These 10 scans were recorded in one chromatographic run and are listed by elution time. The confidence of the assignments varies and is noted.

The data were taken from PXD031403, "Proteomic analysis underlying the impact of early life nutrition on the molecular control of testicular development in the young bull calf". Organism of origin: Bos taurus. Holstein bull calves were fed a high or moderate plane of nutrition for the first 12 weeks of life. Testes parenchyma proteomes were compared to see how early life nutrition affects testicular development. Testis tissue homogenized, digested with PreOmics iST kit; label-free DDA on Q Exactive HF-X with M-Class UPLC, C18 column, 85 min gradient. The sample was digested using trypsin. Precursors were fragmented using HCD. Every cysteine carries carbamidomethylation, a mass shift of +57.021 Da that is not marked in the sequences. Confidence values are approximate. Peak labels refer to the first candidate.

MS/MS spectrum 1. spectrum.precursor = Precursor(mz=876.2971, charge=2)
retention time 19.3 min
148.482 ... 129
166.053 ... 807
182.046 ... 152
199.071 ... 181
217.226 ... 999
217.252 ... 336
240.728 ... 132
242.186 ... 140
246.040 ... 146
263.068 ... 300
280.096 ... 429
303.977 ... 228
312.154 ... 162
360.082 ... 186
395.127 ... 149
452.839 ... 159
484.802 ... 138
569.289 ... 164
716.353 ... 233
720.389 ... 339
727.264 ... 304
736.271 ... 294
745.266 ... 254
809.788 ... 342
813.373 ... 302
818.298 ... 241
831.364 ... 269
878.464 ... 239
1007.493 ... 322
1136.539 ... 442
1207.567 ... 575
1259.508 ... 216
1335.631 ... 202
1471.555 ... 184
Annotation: none
Sequences that fit: no peptide assigned

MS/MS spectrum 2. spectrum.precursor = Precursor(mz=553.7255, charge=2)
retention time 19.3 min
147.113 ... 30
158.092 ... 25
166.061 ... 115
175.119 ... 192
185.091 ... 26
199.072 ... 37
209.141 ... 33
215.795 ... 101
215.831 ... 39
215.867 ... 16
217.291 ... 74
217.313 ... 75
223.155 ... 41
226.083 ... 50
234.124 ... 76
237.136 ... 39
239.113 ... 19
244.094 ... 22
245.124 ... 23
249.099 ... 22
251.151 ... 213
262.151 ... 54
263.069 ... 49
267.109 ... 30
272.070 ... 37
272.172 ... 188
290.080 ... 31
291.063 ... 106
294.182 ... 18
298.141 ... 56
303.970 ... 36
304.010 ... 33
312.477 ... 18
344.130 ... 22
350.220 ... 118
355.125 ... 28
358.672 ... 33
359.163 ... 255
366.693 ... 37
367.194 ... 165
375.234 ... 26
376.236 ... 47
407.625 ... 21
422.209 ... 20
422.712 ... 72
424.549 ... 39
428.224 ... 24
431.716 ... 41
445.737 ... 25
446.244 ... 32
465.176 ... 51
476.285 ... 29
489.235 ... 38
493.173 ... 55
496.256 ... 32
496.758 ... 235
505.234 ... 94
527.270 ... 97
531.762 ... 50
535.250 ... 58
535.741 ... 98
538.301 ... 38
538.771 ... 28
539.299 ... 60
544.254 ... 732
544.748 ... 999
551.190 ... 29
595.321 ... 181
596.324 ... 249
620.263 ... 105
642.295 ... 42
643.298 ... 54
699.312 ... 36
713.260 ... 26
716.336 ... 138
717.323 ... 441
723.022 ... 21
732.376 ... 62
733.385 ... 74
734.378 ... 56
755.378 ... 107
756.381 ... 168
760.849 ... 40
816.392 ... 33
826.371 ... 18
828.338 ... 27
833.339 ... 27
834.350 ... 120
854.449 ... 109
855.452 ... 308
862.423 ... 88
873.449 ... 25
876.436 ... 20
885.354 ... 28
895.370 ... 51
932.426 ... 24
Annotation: none
Sequences that fit: no peptide assigned

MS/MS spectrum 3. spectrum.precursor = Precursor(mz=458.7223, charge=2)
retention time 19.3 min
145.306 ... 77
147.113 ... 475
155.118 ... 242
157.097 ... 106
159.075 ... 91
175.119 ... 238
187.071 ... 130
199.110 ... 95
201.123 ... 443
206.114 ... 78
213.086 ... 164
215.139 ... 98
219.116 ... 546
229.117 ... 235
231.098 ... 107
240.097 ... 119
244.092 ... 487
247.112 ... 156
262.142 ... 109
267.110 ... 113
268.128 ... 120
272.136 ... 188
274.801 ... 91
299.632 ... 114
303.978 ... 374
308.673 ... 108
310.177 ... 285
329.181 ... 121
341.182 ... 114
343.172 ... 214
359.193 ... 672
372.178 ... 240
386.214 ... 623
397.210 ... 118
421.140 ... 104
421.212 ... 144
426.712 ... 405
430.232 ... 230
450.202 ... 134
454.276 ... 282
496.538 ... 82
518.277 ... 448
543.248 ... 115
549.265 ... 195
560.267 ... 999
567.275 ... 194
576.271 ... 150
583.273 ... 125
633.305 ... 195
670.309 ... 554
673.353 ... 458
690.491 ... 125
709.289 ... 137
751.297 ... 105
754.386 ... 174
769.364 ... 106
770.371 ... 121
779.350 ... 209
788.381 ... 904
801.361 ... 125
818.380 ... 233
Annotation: none
Sequences that fit: no peptide assigned

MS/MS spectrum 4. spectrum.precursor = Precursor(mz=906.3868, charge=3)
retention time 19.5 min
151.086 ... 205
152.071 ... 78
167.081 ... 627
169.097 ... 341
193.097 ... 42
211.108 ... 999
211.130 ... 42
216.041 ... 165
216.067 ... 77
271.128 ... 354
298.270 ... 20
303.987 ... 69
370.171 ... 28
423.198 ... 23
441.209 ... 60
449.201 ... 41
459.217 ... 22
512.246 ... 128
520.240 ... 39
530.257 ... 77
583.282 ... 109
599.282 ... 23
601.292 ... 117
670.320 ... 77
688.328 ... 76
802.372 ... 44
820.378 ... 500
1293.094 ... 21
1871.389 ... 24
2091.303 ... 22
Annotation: none
Sequences that fit: unassigned

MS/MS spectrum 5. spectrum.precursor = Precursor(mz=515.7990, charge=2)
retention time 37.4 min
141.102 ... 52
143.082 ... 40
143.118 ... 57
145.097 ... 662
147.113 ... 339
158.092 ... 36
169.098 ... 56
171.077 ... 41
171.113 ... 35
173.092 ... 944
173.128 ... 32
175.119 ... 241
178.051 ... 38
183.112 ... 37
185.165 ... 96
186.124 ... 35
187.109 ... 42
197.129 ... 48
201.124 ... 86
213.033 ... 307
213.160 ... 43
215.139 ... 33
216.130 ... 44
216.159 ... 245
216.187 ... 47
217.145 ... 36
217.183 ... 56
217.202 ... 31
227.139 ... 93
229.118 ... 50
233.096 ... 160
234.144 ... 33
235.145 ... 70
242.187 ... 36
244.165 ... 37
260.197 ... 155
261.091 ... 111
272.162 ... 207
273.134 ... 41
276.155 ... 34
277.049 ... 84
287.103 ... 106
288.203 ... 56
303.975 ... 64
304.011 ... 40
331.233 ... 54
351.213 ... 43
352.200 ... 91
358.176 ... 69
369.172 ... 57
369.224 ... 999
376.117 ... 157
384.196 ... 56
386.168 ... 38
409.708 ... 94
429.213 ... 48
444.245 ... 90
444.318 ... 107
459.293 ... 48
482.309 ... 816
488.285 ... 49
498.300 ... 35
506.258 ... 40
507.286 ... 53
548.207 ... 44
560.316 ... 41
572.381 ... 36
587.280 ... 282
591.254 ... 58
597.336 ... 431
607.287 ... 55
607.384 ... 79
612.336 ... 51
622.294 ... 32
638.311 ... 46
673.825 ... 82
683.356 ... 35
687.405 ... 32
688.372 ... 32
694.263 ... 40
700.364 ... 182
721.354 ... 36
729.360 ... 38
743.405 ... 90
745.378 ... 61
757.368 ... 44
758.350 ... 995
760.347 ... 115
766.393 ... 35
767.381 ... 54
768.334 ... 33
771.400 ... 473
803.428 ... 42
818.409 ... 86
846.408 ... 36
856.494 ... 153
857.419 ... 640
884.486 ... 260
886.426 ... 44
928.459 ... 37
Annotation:
771.400,b(7)+
147.113,y(1)+
587.280,b(5)+
884.486,b(8)+
700.364,b(6)+
260.197,y(2)+
856.494,a(8)+
444.318,y(4)+
743.405,a(7)+
331.233,y(3)+
507.286,prec-NH3++
242.187,y(2)-H2O+
Sequences that fit: {"RESVDLALK": "low"}
Looks chimeric with: TAVCDIPPR, 2+, precursor 514.76. Ions: b(2)+ 173.092, y(1)+ 175.119, b(3)+ 272.162, y(3)+ 369.224, y(4)+ 482.309, y(5)+ 597.336, y(6)+ 757.368

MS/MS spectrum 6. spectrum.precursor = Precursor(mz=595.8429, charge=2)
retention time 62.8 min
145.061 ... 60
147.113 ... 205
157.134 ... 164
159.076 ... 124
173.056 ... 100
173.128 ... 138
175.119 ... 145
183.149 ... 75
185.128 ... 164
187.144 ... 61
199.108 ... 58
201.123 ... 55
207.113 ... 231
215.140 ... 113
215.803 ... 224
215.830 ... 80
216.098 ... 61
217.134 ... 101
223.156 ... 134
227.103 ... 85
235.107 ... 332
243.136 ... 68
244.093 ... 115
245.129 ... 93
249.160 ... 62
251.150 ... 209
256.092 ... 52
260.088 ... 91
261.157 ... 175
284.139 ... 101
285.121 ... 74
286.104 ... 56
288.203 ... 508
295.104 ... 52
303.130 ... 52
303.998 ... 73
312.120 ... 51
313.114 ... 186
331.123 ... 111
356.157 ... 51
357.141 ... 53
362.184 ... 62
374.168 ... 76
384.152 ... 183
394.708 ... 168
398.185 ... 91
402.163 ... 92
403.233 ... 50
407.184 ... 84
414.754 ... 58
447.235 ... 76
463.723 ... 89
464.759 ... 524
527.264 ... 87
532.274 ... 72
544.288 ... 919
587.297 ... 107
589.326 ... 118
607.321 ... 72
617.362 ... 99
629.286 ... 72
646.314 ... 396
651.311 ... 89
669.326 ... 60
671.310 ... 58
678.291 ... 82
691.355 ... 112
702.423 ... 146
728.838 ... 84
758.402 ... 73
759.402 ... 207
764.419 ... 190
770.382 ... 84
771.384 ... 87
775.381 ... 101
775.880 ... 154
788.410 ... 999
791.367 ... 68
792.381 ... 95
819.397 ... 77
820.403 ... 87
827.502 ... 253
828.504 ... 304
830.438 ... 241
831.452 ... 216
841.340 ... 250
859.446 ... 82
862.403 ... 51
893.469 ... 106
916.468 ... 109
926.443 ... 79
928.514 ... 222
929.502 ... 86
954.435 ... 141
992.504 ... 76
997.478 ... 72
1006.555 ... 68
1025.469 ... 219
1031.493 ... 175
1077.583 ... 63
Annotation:
147.113,y(1)+
764.419,y(7)+
185.128,b(2)+
157.134,a(2)+
893.469,y(8)+
447.235,y(8)++
1006.555,y(9)+
1077.583,y(10)+
Sequences that fit: {"IALEGANVIYK": "low"}

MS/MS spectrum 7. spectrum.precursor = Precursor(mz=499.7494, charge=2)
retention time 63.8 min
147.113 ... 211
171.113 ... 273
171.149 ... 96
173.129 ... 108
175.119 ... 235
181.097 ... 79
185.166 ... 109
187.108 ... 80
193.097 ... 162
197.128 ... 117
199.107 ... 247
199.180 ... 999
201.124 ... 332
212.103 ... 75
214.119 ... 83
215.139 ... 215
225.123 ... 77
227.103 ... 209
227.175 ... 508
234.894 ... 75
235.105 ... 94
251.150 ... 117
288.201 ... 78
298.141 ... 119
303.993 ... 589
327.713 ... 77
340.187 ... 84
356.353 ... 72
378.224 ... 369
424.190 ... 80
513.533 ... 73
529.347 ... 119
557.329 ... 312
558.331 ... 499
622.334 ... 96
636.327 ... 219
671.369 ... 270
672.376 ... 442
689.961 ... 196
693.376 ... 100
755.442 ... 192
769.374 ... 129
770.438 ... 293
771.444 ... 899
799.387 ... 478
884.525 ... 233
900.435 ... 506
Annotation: none
Sequences that fit: no reliable match

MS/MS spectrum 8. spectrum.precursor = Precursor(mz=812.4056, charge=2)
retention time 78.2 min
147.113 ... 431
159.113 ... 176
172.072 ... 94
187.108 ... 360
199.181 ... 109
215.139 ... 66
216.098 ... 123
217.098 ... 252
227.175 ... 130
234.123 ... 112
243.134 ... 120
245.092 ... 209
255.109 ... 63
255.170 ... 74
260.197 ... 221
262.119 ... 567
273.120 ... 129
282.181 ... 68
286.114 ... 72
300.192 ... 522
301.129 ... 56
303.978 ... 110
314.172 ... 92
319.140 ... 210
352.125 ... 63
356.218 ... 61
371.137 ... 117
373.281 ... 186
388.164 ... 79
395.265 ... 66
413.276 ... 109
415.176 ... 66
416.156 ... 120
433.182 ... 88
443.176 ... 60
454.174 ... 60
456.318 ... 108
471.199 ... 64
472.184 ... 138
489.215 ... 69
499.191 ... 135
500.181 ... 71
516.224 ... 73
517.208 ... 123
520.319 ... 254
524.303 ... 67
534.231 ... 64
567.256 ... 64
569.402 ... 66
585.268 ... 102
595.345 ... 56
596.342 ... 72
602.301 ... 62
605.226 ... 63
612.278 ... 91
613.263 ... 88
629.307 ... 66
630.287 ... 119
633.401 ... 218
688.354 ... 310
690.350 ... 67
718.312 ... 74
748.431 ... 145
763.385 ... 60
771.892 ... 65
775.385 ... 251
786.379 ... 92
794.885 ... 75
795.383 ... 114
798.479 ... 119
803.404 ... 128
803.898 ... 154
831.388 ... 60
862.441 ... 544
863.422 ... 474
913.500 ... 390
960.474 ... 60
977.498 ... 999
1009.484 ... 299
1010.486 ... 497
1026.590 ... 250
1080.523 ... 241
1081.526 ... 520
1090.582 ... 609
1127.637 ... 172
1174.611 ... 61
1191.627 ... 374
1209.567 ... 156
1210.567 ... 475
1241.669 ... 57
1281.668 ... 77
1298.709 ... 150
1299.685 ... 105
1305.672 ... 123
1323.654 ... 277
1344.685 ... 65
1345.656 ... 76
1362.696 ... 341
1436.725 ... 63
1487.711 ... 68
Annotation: none
Sequences that fit: unidentified

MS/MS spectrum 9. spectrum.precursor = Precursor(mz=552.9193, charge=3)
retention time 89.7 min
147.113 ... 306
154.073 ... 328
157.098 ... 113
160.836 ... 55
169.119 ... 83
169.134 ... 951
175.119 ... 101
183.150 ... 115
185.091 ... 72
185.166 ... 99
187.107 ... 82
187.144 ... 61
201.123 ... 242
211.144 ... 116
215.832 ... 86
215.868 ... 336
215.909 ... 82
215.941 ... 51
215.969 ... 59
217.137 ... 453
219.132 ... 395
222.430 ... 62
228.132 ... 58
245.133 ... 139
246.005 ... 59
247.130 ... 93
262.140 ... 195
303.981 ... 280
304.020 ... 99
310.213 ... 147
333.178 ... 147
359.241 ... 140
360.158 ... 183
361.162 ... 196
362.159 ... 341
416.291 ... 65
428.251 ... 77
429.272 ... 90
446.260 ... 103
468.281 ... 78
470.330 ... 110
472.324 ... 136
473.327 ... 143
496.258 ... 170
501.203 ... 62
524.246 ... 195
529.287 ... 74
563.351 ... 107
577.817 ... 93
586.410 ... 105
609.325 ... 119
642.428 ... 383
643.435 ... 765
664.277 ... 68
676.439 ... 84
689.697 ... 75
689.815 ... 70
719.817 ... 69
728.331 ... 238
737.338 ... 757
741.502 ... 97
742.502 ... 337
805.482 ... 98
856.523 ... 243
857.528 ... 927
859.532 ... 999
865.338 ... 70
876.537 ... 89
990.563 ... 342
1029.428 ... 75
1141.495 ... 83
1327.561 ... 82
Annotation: none
Sequences that fit: unidentified

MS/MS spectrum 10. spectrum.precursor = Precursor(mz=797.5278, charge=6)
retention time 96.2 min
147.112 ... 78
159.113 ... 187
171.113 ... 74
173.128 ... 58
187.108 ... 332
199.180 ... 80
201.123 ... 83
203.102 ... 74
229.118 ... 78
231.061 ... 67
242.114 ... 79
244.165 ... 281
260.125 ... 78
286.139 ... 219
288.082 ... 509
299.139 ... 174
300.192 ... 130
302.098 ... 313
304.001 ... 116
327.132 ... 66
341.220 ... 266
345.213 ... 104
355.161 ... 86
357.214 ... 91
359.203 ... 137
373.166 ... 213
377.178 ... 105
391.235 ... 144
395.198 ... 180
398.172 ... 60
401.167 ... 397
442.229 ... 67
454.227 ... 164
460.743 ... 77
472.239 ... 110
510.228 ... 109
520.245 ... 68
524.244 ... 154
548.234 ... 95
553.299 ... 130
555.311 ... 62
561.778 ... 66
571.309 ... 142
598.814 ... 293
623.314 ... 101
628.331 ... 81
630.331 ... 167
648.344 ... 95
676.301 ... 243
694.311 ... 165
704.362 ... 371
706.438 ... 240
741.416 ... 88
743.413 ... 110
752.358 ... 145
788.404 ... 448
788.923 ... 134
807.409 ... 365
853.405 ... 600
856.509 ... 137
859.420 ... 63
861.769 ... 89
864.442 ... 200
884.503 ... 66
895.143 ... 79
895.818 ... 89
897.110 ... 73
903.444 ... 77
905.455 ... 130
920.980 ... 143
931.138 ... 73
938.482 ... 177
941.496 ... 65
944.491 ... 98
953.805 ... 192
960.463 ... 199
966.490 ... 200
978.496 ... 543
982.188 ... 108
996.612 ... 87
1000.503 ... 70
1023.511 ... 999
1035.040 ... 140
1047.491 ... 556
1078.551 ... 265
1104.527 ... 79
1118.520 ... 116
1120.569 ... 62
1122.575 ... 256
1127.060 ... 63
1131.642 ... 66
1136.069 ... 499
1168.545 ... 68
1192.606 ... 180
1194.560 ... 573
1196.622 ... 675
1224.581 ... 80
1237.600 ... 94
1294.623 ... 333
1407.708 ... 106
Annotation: none
Sequences that fit: no reliable match
Several fragments fit a peptide of similar m/z: SVLGDVGITEVFSDR, 2+, precursor 797.41. Ions: b(2)+ 187.108, b(3)+ 300.192, b(4)+ 357.214, y(3)+ 377.178, b(5)+ 472.239, y(4)+ 524.244, b(6)+ 571.309, y(5)+ 623.314, b(7)+ 628.331, b(8)+ 741.416, y(6)+ 752.358, y(7)+ 853.405, y(8)+ 966.490, y(9)+ 1023.511, y(10)+ 1122.575, y(11)+ 1237.600, y(12)+ 1294.623, y(13)+ 1407.708